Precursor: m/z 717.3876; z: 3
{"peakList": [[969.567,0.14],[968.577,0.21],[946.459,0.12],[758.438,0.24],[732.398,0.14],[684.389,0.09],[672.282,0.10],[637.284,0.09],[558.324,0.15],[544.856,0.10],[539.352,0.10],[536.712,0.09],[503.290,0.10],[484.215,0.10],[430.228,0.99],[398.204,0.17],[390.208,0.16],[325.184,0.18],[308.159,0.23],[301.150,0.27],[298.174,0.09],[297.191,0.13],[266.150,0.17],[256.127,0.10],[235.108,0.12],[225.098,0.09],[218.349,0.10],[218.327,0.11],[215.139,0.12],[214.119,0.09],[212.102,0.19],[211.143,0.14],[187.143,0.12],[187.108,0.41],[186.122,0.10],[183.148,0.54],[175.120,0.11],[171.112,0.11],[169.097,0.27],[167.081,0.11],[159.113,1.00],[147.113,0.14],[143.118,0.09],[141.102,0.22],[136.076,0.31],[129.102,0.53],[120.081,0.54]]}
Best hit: SVNPIPASGTSGNPISLKPGEK
Estimated confidence: 0.90
Modified residues: none; Precursor error: +1.4 ppm; Explained intensity: 49%; Cleavages seen: 8 of 21; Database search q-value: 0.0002; Observed mass: 2149.141 Da; Termini: one end was not made by the enzyme; Order not fixed by the main ion series: S1-V2, I5-N13, P14-I15, S16-L17, P19-E21
Peaks accounted for: {"a2": 159.11, "y4": 430.23, "y1-18": 129.10, "b2": 187.11, "b3": 301.15, "b2-18": 169.10, "y7": 758.44, "y9": 968.58, "int(NPI)": 325.18, "b4": 398.20, "y5": 558.32, "y1": 147.11, "int(PISLK)": 539.35, "int(PAS)": 256.13, "int(PIS)": 298.17}

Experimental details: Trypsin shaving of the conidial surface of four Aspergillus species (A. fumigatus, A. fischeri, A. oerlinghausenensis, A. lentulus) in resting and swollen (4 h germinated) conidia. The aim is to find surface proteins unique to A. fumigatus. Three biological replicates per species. Conditions of this sample: material: conidial surface peptides (trypsin shaving); medium: potato dextrose agar. Digestion was done with trypsin. The data come from Q Exactive HF.